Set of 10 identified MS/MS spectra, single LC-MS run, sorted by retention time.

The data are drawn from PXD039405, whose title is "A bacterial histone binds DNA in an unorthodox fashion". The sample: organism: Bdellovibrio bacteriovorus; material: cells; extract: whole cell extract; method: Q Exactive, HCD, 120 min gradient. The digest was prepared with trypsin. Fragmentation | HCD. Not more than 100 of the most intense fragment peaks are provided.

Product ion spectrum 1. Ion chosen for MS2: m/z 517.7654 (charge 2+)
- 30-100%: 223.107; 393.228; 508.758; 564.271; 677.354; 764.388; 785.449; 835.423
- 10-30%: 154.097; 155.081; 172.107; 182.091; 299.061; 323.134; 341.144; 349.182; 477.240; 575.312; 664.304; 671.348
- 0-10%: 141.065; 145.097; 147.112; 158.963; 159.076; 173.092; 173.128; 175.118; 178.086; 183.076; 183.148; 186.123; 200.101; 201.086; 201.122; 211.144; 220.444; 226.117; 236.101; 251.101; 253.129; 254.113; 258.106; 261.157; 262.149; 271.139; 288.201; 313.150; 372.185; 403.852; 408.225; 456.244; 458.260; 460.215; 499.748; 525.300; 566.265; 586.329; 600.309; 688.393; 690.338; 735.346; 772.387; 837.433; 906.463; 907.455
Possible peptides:
  QAASLSQSSR (confidence 0.99)
PTMs: none
Chemical formula: C40H71N15O17
Bonds covered: 9 of 9
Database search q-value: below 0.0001
Fragment ions: 141.065 -> int(AS-18) | 159.076 -> int(AS) | 172.107 -> a2 | 173.128 -> int(SL-28) | 175.118 -> y1 | 182.091 -> b2-18 | 183.076 -> b2-17 | 200.101 -> b2 | 201.122 -> int(SL) | 253.129 -> b3-18 | 254.113 -> b3-17 | 262.149 -> y2 | 271.139 -> b3 | 341.144 -> b4-17 | 349.182 -> y3 | 460.215 -> y4-17 | 477.240 -> y4 | 508.758 -> prec-18(2+) | 564.271 -> y5 | 677.354 -> y6 | 764.388 -> y7 | 835.423 -> y8 | 906.463 -> y9

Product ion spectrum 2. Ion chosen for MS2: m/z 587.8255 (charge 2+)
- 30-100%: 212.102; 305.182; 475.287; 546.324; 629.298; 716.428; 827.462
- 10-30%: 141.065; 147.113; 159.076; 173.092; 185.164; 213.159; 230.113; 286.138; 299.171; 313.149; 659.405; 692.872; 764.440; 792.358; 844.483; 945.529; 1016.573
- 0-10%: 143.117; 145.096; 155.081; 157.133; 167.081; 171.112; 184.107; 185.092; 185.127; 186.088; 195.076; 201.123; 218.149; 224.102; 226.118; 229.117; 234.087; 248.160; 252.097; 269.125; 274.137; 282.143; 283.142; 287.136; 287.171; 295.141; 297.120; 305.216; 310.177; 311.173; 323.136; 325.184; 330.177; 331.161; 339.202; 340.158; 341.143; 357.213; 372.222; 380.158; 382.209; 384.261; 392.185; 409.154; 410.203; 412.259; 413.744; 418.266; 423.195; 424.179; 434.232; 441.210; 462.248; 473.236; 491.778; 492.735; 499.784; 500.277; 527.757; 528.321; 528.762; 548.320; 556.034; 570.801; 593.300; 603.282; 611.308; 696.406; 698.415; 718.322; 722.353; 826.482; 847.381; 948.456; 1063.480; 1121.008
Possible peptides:
  GTATQGIAGIGTK (confidence 0.99)
PTMs: none
Chemical formula: C49H87N15O18
Bonds covered: 11 of 12
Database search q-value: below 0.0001
Fragment ions: 141.065 -> b2-18 | 143.117 -> int(GI-28) | 145.096 -> int(TA-28) | 147.113 -> y1 | 155.081 -> int(TA-18) | 157.133 -> int(IA-28) | 159.076 -> b2 | 171.112 -> int(GI) | 173.092 -> int(TA) | 185.127 -> int(IA) | 186.088 -> int(QG) | 212.102 -> b3-18 | 230.113 -> b3 | 248.160 -> y2 | 269.125 -> int(TQG-18) | 274.137 -> int(TAT) | 287.136 -> int(TQG) | 287.171 -> y3-18 | 299.171 -> int(QGI) | 305.182 -> y3 | 313.149 -> b4-18 | 331.161 -> b4 | 413.744 -> y9-18(2+) | 418.266 -> y4 | 441.210 -> b5-18 | 475.287 -> y5 | 499.784 -> y11-18(2+) | 500.277 -> y11-17(2+) | 546.324 -> y6 | 611.308 -> b7-18 | 659.405 -> y7 | 698.415 -> y8-18 | 716.428 -> y8 | 826.482 -> y9-18 | 827.462 -> y9-17 | 844.483 -> y9 | 945.529 -> y10 | 1016.573 -> y11

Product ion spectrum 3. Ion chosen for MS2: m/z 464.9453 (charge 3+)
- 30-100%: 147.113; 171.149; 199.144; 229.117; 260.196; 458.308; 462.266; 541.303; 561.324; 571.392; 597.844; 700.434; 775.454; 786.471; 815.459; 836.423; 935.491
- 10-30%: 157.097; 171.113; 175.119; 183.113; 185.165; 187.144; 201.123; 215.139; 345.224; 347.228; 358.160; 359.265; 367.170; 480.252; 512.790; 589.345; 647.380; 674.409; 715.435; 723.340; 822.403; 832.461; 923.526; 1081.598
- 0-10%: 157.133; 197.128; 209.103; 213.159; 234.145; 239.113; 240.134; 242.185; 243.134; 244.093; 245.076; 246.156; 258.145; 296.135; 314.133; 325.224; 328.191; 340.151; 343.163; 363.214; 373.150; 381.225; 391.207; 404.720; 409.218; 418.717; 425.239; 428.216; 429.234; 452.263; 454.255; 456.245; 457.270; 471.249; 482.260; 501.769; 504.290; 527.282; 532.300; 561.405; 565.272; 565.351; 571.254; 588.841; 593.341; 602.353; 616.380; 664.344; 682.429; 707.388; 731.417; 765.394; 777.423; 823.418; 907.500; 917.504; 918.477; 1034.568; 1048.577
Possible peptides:
  VVIGTHAINEVLK (confidence 0.99)
PTMs: none
Chemical formula: C63H109N17O18
Bonds covered: 11 of 12
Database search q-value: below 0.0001
Fragment ions: 147.113 -> y1 | 171.149 -> a2 | 199.144 -> b2 | 242.185 -> y2-18 | 260.196 -> y2 | 296.135 -> int(GTH) | 343.163 -> int(NEV) | 359.265 -> y3 | 367.170 -> int(GTHA) | 409.218 -> int(IGTH) | 428.216 -> int(AINE) | 456.245 -> int(INEV) | 462.266 -> y8(2+) | 512.790 -> y9(2+) | 532.300 -> y10-18(2+) | 541.303 -> y10(2+) | 588.841 -> y11-18(2+) | 589.345 -> b6-18 | 597.844 -> y11(2+) | 602.353 -> y5 | 647.380 -> y12(2+) | 715.435 -> y6 | 786.471 -> y7 | 923.526 -> y8 | 1034.568 -> b10 | 1081.598 -> y10
Probably co-isolated: LDELIVAR (2+, m/z 464.77): 175.119 -> y1 | 229.117 -> b2 | 246.156 -> y2 | 345.224 -> y3 | 358.160 -> b3 | 458.308 -> y4 | 571.392 -> y5 | 700.434 -> y6 | 815.459 -> y7

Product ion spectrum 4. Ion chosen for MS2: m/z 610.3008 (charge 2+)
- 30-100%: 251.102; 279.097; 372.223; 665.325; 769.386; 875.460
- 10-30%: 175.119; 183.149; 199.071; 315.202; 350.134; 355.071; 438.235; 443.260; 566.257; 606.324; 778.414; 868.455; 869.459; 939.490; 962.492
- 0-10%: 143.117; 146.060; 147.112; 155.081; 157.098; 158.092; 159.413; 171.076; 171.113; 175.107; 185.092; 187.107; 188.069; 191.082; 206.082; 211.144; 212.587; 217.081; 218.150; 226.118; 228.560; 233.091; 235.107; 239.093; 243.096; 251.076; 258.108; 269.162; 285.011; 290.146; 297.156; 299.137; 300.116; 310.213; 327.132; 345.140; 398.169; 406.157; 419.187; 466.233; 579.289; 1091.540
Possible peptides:
  GAESPIVFEDR (confidence 0.99)
PTMs: none
Chemical formula: C53H82N14O19
Bonds covered: 9 of 10
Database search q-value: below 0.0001
Fragment ions: 158.092 -> y1-17 | 175.119 -> y1 | 258.108 -> b3 | 290.146 -> y2 | 310.213 -> int(PIV) | 327.132 -> b4-18 | 345.140 -> b4 | 419.187 -> y3 | 438.235 -> y7(2+) | 566.257 -> y4 | 665.325 -> y5 | 778.414 -> y6 | 875.460 -> y7 | 962.492 -> y8 | 1091.540 -> y9

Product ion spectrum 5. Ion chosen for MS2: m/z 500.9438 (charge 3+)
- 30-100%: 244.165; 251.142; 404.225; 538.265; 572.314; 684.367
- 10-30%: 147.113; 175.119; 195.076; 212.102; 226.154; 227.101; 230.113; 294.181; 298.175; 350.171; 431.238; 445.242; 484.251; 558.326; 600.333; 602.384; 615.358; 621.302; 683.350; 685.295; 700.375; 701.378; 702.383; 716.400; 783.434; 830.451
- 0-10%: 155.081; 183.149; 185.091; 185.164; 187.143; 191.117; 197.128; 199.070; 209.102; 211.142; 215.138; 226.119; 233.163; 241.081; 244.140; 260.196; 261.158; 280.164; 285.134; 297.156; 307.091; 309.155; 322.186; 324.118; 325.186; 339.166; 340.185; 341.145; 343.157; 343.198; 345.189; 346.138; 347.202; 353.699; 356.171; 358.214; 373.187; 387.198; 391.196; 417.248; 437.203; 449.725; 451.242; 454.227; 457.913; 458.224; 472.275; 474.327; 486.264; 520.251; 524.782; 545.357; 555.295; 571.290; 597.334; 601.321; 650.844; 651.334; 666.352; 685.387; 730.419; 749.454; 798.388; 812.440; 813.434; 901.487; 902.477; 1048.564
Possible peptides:
  SPIFLGSVQAPGATR (confidence 0.99)
PTMs: none
Chemical formula: C67H109N19O20
Bonds covered: 12 of 14
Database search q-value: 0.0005
Fragment ions: 175.119 -> y1 | 185.091 -> b2 | 226.119 -> int(APG) | 230.113 -> int(GAT) | 251.142 -> y5(2+) | 280.164 -> b3-18 | 297.156 -> int(QAP) | 298.175 -> b3 | 347.202 -> y3 | 358.214 -> int(PIF) | 387.198 -> y4-17 | 404.225 -> y4 | 417.248 -> a4 | 445.242 -> b4 | 484.251 -> y5-17 | 555.295 -> y6-17 | 558.326 -> b5 | 572.314 -> y6 | 597.334 -> b6-18 | 615.358 -> b6 | 683.350 -> y7-17 | 684.367 -> b7-18 | 700.375 -> y7 | 702.383 -> b7 | 783.434 -> b8-18
Probably co-isolated: NPEIFANTLAHFK (3+, m/z 501.26): 147.113 -> y1 | 212.102 -> b2 | 294.181 -> y2 | 341.145 -> b3 | 431.238 -> y3 | 454.227 -> b4 | 830.451 -> y7 | 901.487 -> y8

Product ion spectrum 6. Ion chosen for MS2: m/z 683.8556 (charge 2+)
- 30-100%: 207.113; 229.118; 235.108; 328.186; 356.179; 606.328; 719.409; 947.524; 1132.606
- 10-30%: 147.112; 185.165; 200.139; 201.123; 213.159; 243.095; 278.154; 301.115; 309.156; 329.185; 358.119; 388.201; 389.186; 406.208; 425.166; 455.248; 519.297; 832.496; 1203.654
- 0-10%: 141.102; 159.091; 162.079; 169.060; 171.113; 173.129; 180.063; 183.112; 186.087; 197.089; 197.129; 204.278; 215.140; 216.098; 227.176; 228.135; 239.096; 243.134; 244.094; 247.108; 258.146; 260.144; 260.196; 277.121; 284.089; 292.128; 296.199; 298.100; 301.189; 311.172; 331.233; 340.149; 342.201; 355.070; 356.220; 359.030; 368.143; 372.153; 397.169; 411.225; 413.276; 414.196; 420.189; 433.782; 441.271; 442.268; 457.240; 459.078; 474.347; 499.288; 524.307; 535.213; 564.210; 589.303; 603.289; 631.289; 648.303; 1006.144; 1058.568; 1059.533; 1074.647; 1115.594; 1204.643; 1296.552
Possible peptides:
  YAGQDLISLQMK (confidence 0.99)
PTMs: none
Chemical formula: C60H99N15O19S
Bonds covered: 11 of 11
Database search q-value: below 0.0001
Fragment ions: 147.112 -> y1 | 173.129 -> int(IS-28) | 183.112 -> int(IS-18) | 186.087 -> int(GQ) | 201.123 -> int(IS) | 207.113 -> a2 | 216.098 -> int(QD-28) | 227.176 -> int(LI) | 229.118 -> int(DL) | 235.108 -> b2 | 244.094 -> int(QD) | 260.144 -> y2-18 | 278.154 -> y2 | 292.128 -> b3 | 301.115 -> int(GQD) | 311.172 -> int(SLQ-18) | 329.185 -> int(SLQ) | 342.201 -> int(DLI) | 372.153 -> int(AGQD) | 388.201 -> y3-18 | 389.186 -> y3-17 | 406.208 -> y3 | 414.196 -> int(GQDL) | 420.189 -> b4 | 442.268 -> int(ISLQ) | 519.297 -> y4 | 535.213 -> b5 | 589.303 -> y5-17 | 606.328 -> y5 | 648.303 -> b6 | 719.409 -> y6 | 832.496 -> y7 | 947.524 -> y8 | 1058.568 -> y9-17 | 1115.594 -> y10-17 | 1132.606 -> y10 | 1203.654 -> y11

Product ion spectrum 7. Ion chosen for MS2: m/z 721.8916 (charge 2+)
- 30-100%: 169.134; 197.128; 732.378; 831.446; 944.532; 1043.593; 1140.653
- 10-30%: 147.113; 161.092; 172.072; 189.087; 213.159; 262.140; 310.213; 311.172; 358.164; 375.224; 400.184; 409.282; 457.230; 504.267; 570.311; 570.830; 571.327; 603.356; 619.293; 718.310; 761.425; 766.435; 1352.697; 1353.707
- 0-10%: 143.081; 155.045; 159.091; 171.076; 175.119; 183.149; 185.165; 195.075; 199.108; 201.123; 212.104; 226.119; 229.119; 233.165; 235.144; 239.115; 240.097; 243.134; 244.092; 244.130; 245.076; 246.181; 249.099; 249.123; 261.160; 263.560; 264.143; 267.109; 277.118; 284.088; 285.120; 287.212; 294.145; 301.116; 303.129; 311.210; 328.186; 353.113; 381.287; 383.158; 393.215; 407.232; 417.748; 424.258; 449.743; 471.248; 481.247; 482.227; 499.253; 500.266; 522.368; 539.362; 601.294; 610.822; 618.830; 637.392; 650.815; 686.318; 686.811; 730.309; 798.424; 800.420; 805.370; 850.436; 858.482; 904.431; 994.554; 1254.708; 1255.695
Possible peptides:
  TSNPVIVLDEIDK (confidence 0.99)
PTMs: none
Chemical formula: C63H107N15O23
Bonds covered: 11 of 12
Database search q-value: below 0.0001
Fragment ions: 147.113 -> y1 | 161.092 -> a2 | 169.134 -> int(PV-28) | 171.076 -> b2-18 | 185.165 -> int(VI-28) | 189.087 -> b2 | 197.128 -> int(PV) | 201.123 -> int(LD-28) | 212.104 -> int(NP) | 213.159 -> int(VI) | 229.119 -> int(LD) | 243.134 -> int(EI) | 244.130 -> y2-18 | 245.076 -> int(DE) | 262.140 -> y2 | 285.120 -> b3-18 | 303.129 -> b3 | 310.213 -> int(PVI) | 311.172 -> int(NPV) | 328.186 -> int(VLD) | 358.164 -> int(LDE) | 375.224 -> y3 | 383.158 -> b4-17 | 400.184 -> b4 | 409.282 -> int(PVIV) | 424.258 -> int(NPVI) | 457.230 -> int(VLDE) | 471.248 -> int(LDEI) | 482.227 -> b5-17 | 499.253 -> b5 | 504.267 -> y4 | 522.368 -> int(PVIVL) | 570.830 -> y10(2+) | 571.327 -> y10(2+) iso1 | 619.293 -> y5 | 637.392 -> int(PVIVLD) | 732.378 -> y6 | 831.446 -> y7 | 944.532 -> y8 | 1043.593 -> y9 | 1140.653 -> y10

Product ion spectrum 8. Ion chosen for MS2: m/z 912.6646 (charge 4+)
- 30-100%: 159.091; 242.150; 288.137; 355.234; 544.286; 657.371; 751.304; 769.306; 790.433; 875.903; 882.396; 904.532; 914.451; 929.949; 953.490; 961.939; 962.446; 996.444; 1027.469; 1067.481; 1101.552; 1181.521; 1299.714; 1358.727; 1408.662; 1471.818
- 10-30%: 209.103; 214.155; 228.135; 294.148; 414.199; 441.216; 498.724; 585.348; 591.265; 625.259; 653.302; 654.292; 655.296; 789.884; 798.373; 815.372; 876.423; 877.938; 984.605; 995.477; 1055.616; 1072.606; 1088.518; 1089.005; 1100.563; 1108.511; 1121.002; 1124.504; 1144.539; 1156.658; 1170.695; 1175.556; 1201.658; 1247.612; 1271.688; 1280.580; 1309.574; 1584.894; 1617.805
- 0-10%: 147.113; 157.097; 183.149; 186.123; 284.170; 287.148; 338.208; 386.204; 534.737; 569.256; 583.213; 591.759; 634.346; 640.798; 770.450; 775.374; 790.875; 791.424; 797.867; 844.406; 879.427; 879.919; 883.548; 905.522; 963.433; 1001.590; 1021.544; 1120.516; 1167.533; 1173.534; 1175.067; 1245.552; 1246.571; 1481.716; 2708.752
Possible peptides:
  DSGGHESVINAGGVQWMTAGDGLVHEEVSSAEFM(ox)K (confidence 0.99)
PTMs: oxidation on M34
Chemical formula: C154H235N43O56S2
Bonds covered: 19 of 34
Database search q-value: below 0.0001
Fragment ions: 147.113 -> y1 | 159.091 -> imm W | 294.148 -> y2 | 441.216 -> y3 | 498.724 -> b10(2+) | 583.213 -> b6 | 591.265 -> b13(2+) | 640.798 -> b14(2+) | 655.296 -> y11(2+) | 751.304 -> b8-18 | 769.306 -> b8 | 789.884 -> y14(2+) | 797.867 -> b16(2+) | 815.372 -> y7 | 875.903 -> y16(2+) | 882.396 -> b9 | 929.949 -> y18-64(2+) | 961.939 -> y18(2+) | 962.446 -> y18(2+) iso1 | 996.444 -> b10 | 1027.469 -> y19(2+) | 1067.481 -> b11 | 1108.511 -> y10-64 | 1120.516 -> b23(2+) | 1124.504 -> b12 | 1181.521 -> b13 | 1280.580 -> b14 | 1309.574 -> y11 | 1408.662 -> b15

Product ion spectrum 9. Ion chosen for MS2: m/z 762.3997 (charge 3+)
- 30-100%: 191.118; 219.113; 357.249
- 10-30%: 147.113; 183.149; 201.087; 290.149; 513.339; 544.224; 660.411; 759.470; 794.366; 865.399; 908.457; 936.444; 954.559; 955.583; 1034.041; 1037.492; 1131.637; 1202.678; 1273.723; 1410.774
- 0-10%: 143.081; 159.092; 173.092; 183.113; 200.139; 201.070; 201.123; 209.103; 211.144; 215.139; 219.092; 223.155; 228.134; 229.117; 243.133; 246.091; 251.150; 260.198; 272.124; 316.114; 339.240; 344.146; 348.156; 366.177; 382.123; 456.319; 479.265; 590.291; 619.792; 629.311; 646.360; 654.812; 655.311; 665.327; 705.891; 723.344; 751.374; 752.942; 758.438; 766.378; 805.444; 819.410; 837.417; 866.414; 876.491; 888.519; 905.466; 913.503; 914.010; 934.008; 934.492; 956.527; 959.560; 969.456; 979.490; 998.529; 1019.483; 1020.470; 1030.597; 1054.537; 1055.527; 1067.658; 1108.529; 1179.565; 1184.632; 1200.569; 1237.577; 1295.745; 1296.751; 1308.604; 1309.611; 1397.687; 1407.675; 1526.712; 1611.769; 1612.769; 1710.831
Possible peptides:
  AFAEDLDIHAATAAEVFGVPLK (confidence 0.99)
PTMs: none
Chemical formula: C105H161N25O32
Bonds covered: 18 of 21
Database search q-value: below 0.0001
Fragment ions: 143.081 -> int(AA) | 147.113 -> y1 | 173.092 -> int(AT) | 183.149 -> int(PL-28) | 191.118 -> a2 | 201.087 -> int(AE) | 201.123 -> int(DL-28) | 209.103 -> int(HA) | 211.144 -> int(PL) | 219.113 -> b2 | 223.155 -> int(IH-28) | 229.117 -> int(DL) | 251.150 -> int(IH) | 260.198 -> y2 | 272.124 -> int(AAE) | 290.149 -> b3 | 316.114 -> int(AED) | 339.240 -> y3-18 | 344.146 -> int(DLD) | 348.156 -> int(FAE) | 357.249 -> y3 | 366.177 -> int(DIH) | 456.319 -> y4 | 479.265 -> int(LDIH) | 513.339 -> y5 | 654.812 -> b13-18(2+) | 660.411 -> y6 | 705.891 -> y14(2+) | 759.470 -> y7 | 876.491 -> y17(2+) | 888.519 -> y8 | 934.008 -> y18(2+) | 959.560 -> y9 | 998.529 -> y19(2+) | 1030.597 -> y10 | 1034.041 -> y20(2+) | 1131.637 -> y11 | 1202.678 -> y12 | 1237.577 -> b12-18 | 1273.723 -> y13 | 1308.604 -> b13-18 | 1309.611 -> b13-18 iso1 | 1397.687 -> b14 | 1410.774 -> y14 | 1526.712 -> b15

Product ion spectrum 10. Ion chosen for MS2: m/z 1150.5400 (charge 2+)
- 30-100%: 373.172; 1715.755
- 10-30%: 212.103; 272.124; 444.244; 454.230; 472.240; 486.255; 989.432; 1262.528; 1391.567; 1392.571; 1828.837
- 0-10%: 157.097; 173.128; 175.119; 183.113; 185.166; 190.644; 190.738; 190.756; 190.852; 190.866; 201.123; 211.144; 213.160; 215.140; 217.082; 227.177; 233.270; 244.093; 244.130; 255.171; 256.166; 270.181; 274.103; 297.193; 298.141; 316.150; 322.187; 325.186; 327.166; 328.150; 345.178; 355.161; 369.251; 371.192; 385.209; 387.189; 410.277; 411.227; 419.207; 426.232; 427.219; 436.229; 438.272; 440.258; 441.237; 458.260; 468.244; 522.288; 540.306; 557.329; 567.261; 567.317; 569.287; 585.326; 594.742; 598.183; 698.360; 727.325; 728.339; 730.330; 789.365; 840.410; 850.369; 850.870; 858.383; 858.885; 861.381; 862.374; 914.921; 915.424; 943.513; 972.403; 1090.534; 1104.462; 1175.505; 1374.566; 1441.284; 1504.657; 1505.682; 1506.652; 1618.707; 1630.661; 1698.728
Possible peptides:
  VTDGVLPNIESADQMYMNFR (confidence 0.99)
PTMs: none
Chemical formula: C99H154N26O33S2
Bonds covered: 17 of 19
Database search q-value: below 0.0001
Fragment ions: 157.097 -> int(GV) | 173.128 -> a2 | 175.119 -> y1 | 183.113 -> b2-18 | 185.166 -> int(VL-28) | 201.123 -> b2 | 211.144 -> int(LP) | 212.103 -> int(PN) | 213.160 -> int(VL) | 217.082 -> int(TD) | 244.093 -> int(DQ) | 270.181 -> int(GVL) | 272.124 -> int(DGV) | 274.103 -> int(TDG) | 298.141 -> b3-18 | 316.150 -> b3 | 322.187 -> y2 | 325.186 -> int(LPN) | 345.178 -> a4 | 355.161 -> b4-18 | 373.172 -> b4 | 385.209 -> int(DGVL) | 419.207 -> y3-17 | 436.229 -> y3 | 438.272 -> int(LPNI) | 444.244 -> a5 | 454.230 -> b5-18 | 472.240 -> b5 | 557.329 -> a6 | 567.317 -> b6-18 | 585.326 -> b6 | 730.330 -> y5 | 858.383 -> y14(2+) | 858.885 -> y14(2+) iso1 | 861.381 -> y6 | 914.921 -> y15(2+) | 915.424 -> y15(2+) iso1 | 972.403 -> y7-17 | 989.432 -> y7 | 1104.462 -> y8 | 1175.505 -> y9 | 1262.528 -> y10 | 1391.567 -> y11 | 1392.571 -> y11 iso1 | 1504.657 -> y12 | 1618.707 -> y13 | 1698.728 -> y14-17 | 1715.755 -> y14 | 1828.837 -> y15